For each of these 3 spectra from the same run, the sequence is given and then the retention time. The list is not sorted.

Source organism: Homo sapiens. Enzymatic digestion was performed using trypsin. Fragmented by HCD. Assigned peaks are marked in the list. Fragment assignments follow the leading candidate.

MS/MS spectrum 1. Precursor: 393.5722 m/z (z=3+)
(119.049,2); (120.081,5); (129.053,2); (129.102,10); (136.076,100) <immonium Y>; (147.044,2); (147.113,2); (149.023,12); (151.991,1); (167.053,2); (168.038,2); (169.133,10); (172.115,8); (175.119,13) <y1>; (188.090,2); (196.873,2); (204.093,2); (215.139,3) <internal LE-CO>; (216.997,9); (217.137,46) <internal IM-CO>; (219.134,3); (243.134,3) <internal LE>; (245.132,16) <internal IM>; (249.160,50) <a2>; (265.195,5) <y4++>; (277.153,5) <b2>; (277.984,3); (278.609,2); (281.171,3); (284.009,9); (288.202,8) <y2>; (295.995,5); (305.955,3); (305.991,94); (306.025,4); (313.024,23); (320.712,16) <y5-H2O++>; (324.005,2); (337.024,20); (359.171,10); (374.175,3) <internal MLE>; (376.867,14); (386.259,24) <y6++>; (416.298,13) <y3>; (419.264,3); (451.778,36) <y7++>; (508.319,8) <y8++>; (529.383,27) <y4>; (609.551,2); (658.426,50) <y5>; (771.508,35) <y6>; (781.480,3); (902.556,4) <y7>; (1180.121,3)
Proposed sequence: YIMLEIKLR
Estimated probability: 99%
Eluted at 53.9 min

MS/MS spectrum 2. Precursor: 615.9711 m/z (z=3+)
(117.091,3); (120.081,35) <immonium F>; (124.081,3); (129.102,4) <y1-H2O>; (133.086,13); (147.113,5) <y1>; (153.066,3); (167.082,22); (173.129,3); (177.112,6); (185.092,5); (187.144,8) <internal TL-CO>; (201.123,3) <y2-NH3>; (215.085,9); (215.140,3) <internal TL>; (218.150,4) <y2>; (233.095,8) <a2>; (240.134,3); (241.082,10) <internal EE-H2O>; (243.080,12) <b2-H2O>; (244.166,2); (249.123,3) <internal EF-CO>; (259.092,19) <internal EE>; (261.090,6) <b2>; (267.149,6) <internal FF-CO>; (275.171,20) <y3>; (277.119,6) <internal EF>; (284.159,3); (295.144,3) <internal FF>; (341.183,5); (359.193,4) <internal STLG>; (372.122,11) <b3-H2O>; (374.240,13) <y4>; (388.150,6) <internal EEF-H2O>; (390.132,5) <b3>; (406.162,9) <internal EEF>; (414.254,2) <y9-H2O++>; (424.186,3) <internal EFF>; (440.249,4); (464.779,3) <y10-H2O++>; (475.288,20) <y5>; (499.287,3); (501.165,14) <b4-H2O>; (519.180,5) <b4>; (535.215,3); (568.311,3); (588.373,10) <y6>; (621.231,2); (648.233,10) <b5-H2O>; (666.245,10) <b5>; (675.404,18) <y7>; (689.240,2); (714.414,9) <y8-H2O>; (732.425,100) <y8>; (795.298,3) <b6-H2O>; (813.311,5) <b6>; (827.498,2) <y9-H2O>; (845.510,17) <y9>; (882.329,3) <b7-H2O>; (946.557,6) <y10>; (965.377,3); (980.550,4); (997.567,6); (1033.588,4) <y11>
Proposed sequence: EMEEFFSTLGSLTVGAK
Estimated probability: 99%
Eluted at 62.9 min

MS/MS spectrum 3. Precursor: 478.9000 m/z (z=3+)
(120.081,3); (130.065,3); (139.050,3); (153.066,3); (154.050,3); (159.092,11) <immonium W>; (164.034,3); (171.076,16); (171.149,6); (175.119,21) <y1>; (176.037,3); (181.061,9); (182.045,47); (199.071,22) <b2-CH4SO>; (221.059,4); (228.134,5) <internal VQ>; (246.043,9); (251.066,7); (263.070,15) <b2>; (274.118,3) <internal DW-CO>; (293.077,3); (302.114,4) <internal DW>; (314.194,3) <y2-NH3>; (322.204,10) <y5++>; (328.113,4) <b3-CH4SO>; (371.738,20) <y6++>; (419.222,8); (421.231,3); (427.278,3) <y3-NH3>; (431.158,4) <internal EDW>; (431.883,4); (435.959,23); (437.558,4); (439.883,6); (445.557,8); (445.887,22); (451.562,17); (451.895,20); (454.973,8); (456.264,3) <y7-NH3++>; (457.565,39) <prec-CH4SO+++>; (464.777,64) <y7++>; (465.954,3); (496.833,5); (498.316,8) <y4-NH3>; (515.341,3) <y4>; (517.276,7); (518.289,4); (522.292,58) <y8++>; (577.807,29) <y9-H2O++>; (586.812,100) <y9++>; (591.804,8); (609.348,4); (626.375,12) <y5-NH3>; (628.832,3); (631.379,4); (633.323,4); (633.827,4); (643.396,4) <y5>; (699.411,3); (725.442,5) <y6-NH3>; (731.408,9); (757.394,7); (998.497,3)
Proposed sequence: DM[Oxidation]EDWVQAIRR
Estimated probability: 99%
Eluted at 43.0 min